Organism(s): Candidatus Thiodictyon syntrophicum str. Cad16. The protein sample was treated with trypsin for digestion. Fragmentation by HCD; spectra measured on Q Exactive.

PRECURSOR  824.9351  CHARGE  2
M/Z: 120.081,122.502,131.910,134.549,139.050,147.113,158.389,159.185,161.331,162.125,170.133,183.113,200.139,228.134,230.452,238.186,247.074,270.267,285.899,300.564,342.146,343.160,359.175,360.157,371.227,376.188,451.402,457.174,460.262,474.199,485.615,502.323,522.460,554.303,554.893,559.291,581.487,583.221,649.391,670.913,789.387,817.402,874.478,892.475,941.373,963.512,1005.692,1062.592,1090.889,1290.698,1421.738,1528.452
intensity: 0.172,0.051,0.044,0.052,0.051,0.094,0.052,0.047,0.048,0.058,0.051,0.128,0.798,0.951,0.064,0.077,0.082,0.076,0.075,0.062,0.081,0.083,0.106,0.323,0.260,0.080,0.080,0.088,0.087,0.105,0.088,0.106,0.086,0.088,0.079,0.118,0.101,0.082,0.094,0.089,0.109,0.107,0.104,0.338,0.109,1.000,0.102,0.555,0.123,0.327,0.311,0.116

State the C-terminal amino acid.
Lysine, symbol K.

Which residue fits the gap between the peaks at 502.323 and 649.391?
The distance between the peaks is 147.068, which fits the residue mass of phenylalanine (F), 147.068.

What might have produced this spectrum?
NLMDLVAENFIELK
ID confidence: 99%

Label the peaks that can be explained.
963.51 is y8 | 228.13 is b2 | 200.14 is a2 | 1062.59 is y9 | 892.48 is y7 | 1290.70 is y11 | 360.16 is internal-LMD | 1421.74 is y12 | 371.23 is y3-H2O | 120.08 is imm F | 359.18 is b3 | 502.32 is y4 | 474.20 is b4 | 649.39 is y5 | 147.11 is y1 | 457.17 is b4-NH3 | 247.07 is internal-MD | 342.15 is b3-NH3

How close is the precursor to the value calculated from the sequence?
The mass error is +0.9 ppm, as the calculated m/z is 824.9344.

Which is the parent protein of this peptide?
Heterodisulfide reductase (THSYN_28100, A0A2K8UG07), residues 337 to 350.

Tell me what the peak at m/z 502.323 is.
m/z 502.323 is identified as y4, representing the last 4 residues (IELK), charge 1+.

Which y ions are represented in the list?
y1, y4, y5, y7, y8, y9, y11 and y12.